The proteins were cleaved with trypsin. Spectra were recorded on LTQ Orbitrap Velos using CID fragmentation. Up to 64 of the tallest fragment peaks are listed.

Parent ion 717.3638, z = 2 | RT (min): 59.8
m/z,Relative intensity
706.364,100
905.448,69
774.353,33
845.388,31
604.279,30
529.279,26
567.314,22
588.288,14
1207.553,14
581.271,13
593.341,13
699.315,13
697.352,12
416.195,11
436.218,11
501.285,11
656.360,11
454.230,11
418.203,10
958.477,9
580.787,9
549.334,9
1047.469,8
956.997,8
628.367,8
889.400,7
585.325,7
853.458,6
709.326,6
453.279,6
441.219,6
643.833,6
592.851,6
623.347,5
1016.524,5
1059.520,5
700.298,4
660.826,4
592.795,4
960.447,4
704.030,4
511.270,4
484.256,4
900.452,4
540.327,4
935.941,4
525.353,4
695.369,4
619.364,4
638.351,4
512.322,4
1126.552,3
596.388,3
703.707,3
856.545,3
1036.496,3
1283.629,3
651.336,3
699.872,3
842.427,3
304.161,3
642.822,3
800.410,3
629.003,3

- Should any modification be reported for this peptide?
  No, none to report.

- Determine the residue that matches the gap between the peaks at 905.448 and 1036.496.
  Gap: 131.048 | Match: methionine (M) | Residue mass: 131.040

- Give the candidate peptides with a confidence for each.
  1. IIGGGMPVGAYGGRE: 99%

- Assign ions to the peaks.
  y2: 304.16
y4: 418.20
a6: 501.29
b6-H2O: 511.27
b6: 529.28
y5: 581.27
y13^2+: 604.28
b14^2+: 643.83
y14^2+: 660.83
y7: 709.33
b10: 853.46
y9: 905.45
b11: 1016.52
y10: 1036.50
y13: 1207.55

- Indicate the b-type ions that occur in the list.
  b6, b10, b11 and b14.